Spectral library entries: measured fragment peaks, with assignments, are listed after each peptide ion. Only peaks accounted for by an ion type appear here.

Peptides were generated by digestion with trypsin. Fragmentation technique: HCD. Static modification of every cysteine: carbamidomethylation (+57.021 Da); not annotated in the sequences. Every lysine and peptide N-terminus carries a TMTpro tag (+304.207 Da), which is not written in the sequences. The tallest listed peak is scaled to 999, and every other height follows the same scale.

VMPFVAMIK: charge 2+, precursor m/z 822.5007
[404.283, 999] <b(1)+>;
[535.324, 761] <b(2)+>;
[451.320, 525] <y(1)+>;
[376.288, 353] <a(1)+>;
[1109.672, 336] <y(7)+>;
[766.482, 290] <y(4)+>;
[695.445, 279] <y(3)+>;
[564.405, 262] <y(2)+>;
[305.215, 257] <cleaved tag>;
[949.549, 254] <b(6)+>;
[779.445, 223] <b(4)+>;
[878.513, 218] <b(5)+>;
[1080.590, 179] <b(7)+>;
[546.275, 169] <internal-PFVAM>;
[415.234, 133] <internal-PFVA>;
[1240.713, 128] <y(8)+>;
[865.551, 117] <y(5)+>;
[344.197, 106] <internal-PFV>;
[751.450, 88] <a(4)+>;
[1193.676, 84] <b(8)+>;
[507.329, 83] <a(2)+>;
[245.129, 76] <internal-PF>;
[850.519, 66] <a(5)+>;
[376.168, 51] <internal-MPF>;
[659.359, 49] <internal-PFVAMI>;
[1012.620, 48] <y(6)+>;
[217.134, 43] <internal-PF-CO>;
[120.081, 34] <immonium F>;
[475.238, 34] <internal-MPFV>;
[632.375, 30] <b(3)+>;
[104.053, 20] <immonium M>;
[1052.595, 18] <a(7)+>;
[316.167, 14] <internal-AMI>;
[921.553, 14] <a(6)+>;
[302.153, 12] <internal-VAM>
Confidence: very high

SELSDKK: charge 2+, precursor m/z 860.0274
[883.622, 999] <y(2)+>;
[836.433, 773] <b(5)+>;
[305.215, 491] <cleaved tag>;
[451.320, 440] <y(1)+>;
[1085.684, 437] <y(4)+>;
[521.289, 389] <b(2)+>;
[634.373, 300] <b(3)+>;
[851.023, 274] <prec-H2O++>;
[1268.734, 240] <b(6)+>;
[392.247, 223] <b(1)+>;
[998.653, 178] <y(3)+>;
[1198.767, 170] <y(5)+>;
[1327.813, 128] <y(6)+>;
[721.405, 115] <b(4)+>;
[599.886, 101] <y(5)++>;
[606.380, 89] <a(3)+>;
[1240.733, 71] <a(6)+>;
[493.296, 63] <a(2)+>;
[543.345, 63] <y(4)++>;
[364.252, 57] <a(1)+>
Confidence: very high

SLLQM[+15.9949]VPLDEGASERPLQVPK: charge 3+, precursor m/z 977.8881
[956.556, 999] <prec-CH4SO+++>;
[548.373, 789] <y(2)+>;
[451.321, 734] <y(1)+>;
[970.543, 519] <y(15)++>;
[1940.078, 387] <y(15)+>;
[618.415, 368] <b(3)+>;
[505.331, 347] <b(2)+>;
[807.960, 335] <y(12)++>;
[392.247, 333] <b(1)+>;
[928.580, 309] <b(6)-CH4SO+>;
[746.473, 302] <b(4)+>;
[305.215, 271] <cleaved tag>;
[829.511, 267] <b(5)-CH4SO+>;
[992.578, 211] <b(6)+>;
[893.508, 176] <b(5)+>;
[985.629, 124] <y(6)+>;
[743.442, 107] <y(11)++>;
[1614.922, 107] <y(12)+>;
[1253.737, 84] <b(9)-CH4SO+>;
[964.580, 80] <a(6)+>;
[718.477, 78] <a(4)+>;
[571.372, 72] <y(7)++>;
[310.213, 72] <internal-VPL>;
[1020.074, 69] <y(16)++>;
[477.337, 64] <a(2)+>;
[647.442, 62] <y(3)+>
Confidence: very high

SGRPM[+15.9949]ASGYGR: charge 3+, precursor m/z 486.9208
[790.385, 999] <y(8)-CH4SO+>;
[465.587, 948] <prec-CH4SO+++>;
[175.119, 682] <y(1)+>;
[610.296, 532] <y(6)+>;
[136.076, 477] <immonium Y>;
[158.093, 391] <y(1)-NH3+>;
[588.343, 379] <b(3)-NH3+>;
[112.087, 362] <immonium R-NH3>;
[539.258, 316] <y(5)+>;
[452.226, 262] <y(4)+>;
[693.334, 217] <y(7)-CH4SO+>;
[215.114, 193] <y(2)-NH3+>;
[303.190, 190] <b(3)++>;
[305.214, 180] <cleaved tag>;
[378.178, 127] <y(3)-NH3+>;
[343.202, 120] <b(4)-NH3++>;
[449.271, 101] <b(2)+>;
[392.247, 100] <b(1)+>;
[633.811, 92] <b(10)-H2O++>;
[532.780, 75] <b(8)++>;
[232.140, 73] <y(2)+>;
[854.383, 64] <y(8)+>;
[157.109, 59] <y(1)-H2O+>;
[522.232, 57] <y(5)-NH3+>;
[395.204, 50] <y(3)+>;
[364.252, 49] <a(1)+>;
[757.328, 49] <y(7)+>
Confidence: very high

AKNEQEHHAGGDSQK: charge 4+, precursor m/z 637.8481
[110.072, 999] <immonium H>;
[654.875, 457] <b(6)++>;
[723.404, 312] <b(7)++>;
[895.481, 274] <y(6)+>;
[966.519, 252] <y(7)+>;
[451.320, 216] <y(1)+>;
[666.411, 202] <y(3)+>;
[552.294, 144] <y(8)++>;
[590.355, 120] <b(5)++>;
[209.104, 102] <internal-HA>;
[528.291, 97] <b(8)+++>;
[526.324, 82] <b(4)++>;
[305.215, 82] <cleaved tag>;
[838.460, 56] <y(5)+>;
[579.380, 56] <y(2)+>;
[482.605, 55] <b(7)+++>;
[628.326, 48] <b(12)+++>;
[1103.576, 47] <y(8)+>;
[551.971, 45] <b(9)+++>;
[275.125, 42] <internal-HH>;
[376.252, 41] <b(1)+>;
[181.109, 41] <internal-HA-CO>;
[781.439, 39] <y(4)+>;
[620.823, 38] <y(9)++>;
[461.803, 35] <b(3)++>;
[1308.740, 32] <b(6)+>;
[247.130, 32] <internal-HH-CO>;
[404.781, 28] <b(2)++>;
[791.935, 26] <b(8)++>;
[562.352, 25] <y(2)-NH3+>;
[571.313, 25] <b(10)+++ 13C>;
[589.985, 22] <b(11)+++>;
[543.287, 21] <y(8)-H2O++>;
[941.986, 20] <b(12)++>;
[633.594, 20] <prec-NH3++++>;
[570.978, 17] <b(10)+++>;
[633.346, 17] <prec-H2O++++>
Confidence: very high